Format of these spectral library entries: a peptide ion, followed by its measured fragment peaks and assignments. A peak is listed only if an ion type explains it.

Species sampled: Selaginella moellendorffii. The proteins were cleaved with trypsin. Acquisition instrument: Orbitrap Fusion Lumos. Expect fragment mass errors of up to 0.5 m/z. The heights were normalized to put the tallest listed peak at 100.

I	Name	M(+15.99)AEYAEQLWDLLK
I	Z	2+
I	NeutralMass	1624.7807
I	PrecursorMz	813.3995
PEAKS
348.25 <21.2> (b3) | 488.46 <42.1> (y4) | 511.37 <15.2> (b4) | 582.37 <16.9> (b5) | 674.60 <53.7> (y5) |
675.56 <11.6> (y5+i) | 711.56 <23.5> (b6) | 787.70 <40.4> (y6) | 788.82 <12.5> (y6+i) | 804.52 <22.8> (precursor-H2O(2+)) |
839.65 <16.0> (b7) | 898.68 <8.6> (y7-NH3) | 915.72 <46.6> (y7) | 916.73 <13.7> (y7+i) | 952.65 <32.9> (b8) |
953.55 <13.5> (b8+i) | 1044.81 <67.3> (y8) | 1045.80 <33.3> (y8+i) | 1115.85 <84.1> (y9) | 1116.81 <39.0> (y9+i) |
1138.71 <47.1> (b9) | 1139.70 <15.6> (b9+i) | 1253.78 <12.9> (b10) | 1278.98 <100.0> (y10) | 1279.95 <38.8> (y10+i) |
1366.85 <15.5> (b11) | 1367.97 <7.7> (b11+i) | 1408.04 <32.7> (y11) | 1408.98 <14.4> (y11+i) | 1479.99 <28.5> (b12) |
1481.05 <14.0> (b12+i)
Confidence: confident

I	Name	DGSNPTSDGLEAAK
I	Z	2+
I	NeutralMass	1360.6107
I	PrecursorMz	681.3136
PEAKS
374.19 <11.3> (b4) | 588.35 <13.0> (y6) | 659.41 <33.6> (b7) | 660.41 <18.8> (b7+i) | 672.38 <58.8> (precursor-H2O(2+)) |
673.18 <87.1> (precursor-NH3(2+)) | 703.51 <12.9> (y7) | 988.76 <100.0> (y10) | 989.69 <40.1> (y10+i) | 1215.63 <11.2> (b13)
Confidence: confident

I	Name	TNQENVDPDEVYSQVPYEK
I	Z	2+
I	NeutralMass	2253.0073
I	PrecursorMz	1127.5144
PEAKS
536.36 <47.0> (y4) | 686.54 <12.6> (b6) | 801.58 <20.5> (b7) | 850.60 <22.3> (y7) | 1013.60 <27.9> (b9 or y8) |
1077.24 <13.1> (y18(2+)) | 1113.04 <35.2> (y9) | 1242.02 <31.8> (y10) | 1453.94 <100.0> (y12) | 1454.97 <44.7> (y12+i) |
1569.12 <81.0> (y13) | 1570.02 <19.6> (y13+i) | 1719.09 <42.2> (b15) | 1720.11 <13.7> (b15+i) | 1782.06 <14.6> (y15)
Confidence: confident

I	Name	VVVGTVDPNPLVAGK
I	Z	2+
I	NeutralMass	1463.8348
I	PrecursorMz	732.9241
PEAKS
438.48 <9.6> (b5-H2O) | 537.51 <15.5> (b6-H2O) | 555.42 <15.5> (b6) | 584.59 <10.2> (y6) | 634.16 <74.8> (y13(2+)) |
724.22 <100.0> (precursor-H2O(2+)) | 767.74 <9.2> (b8) | 795.70 <43.2> (y8) | 796.63 <17.9> (y8+i) | 910.72 <66.2> (y9) |
911.62 <23.3> (y9+i) | 960.72 <11.1> (b10-H2O) | 1009.81 <30.8> (y10) | 1010.78 <11.1> (y10+i) | 1167.97 <20.2> (y12) |
1172.91 <11.4> (b12-H2O) | 1190.89 <18.3> (b12) | 1192.05 <9.0> (b12+i)
Confidence: confident

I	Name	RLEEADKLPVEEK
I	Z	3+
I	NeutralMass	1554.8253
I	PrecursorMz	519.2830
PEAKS
258.19 <8.9> (y2-H2O) | 276.26 <9.0> (y2) | 301.26 <6.5> (y5(2+)) | 399.38 <6.7> (b3) | 421.93 <14.8> (y7(2+) or b7(2+)) |
469.54 <56.4> (b8-H2O(2+)) | 478.49 <41.2> (b8(2+)) | 528.42 <13.1> (b4) | 529.45 <3.8> (b4+i) | 576.60 <4.8> (b10(2+)) |
579.56 <6.9> (y10(2+)) | 583.52 <3.6> (y5-H2O) | 599.49 <11.8> (b5) | 600.56 <6.0> (b5+i) | 601.46 <100.0> (y5) |
602.45 <27.8> (y5+i) | 632.14 <8.6> (b11-H2O(2+)) | 641.18 <52.8> (b11(2+)) | 705.71 <15.2> (b12(2+)) | 714.58 <69.3> (y6) |
715.56 <20.8> (y6+i) | 842.65 <30.1> (y7) | 843.65 <10.7> (y7+i) | 955.72 <6.8> (b8) | 956.76 <3.7> (b8+i)
Confidence: confident

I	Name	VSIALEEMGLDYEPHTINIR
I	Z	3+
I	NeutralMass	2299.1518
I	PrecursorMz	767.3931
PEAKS
714.69 <100.0> (y12(2+)) | 844.71 <57.2> (y14(2+)) | 845.45 <87.2> (a8)
Confidence: confident